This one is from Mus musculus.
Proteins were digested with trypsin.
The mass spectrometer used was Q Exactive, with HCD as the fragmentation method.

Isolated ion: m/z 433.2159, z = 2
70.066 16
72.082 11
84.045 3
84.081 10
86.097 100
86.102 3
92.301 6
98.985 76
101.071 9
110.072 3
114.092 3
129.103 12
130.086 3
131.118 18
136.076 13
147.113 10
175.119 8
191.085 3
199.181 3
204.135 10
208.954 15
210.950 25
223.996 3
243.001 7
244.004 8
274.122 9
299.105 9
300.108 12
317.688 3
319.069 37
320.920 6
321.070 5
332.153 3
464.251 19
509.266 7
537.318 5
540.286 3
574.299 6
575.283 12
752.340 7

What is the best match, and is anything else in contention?
1. LC[Carbamidomethyl]QPYGK	firm, 99%

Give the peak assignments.
70.066 Imm-P | 84.045 Imm-Q-NH3 | 84.081 Imm-K-NH3 | 86.097 Imm-L/I | 101.071 Imm-Q | 129.103 y1-H2O | 130.086 y1-NH3 | 136.076 Imm-Y | 147.113 y1 | 204.135 y2 | 274.122 b2 | 464.251 y4 | 575.283 y5-NH3 | 752.340 y6

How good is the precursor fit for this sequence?
m/z calculated: 433.2155. Resulting error: +1.0 ppm.

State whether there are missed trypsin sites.
Zero missed sites.

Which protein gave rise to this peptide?
RNA-binding motif, single-stranded-interacting protein 1 (Rbms1, Q91W59), residues 81 to 87 (shared; other genes: 2).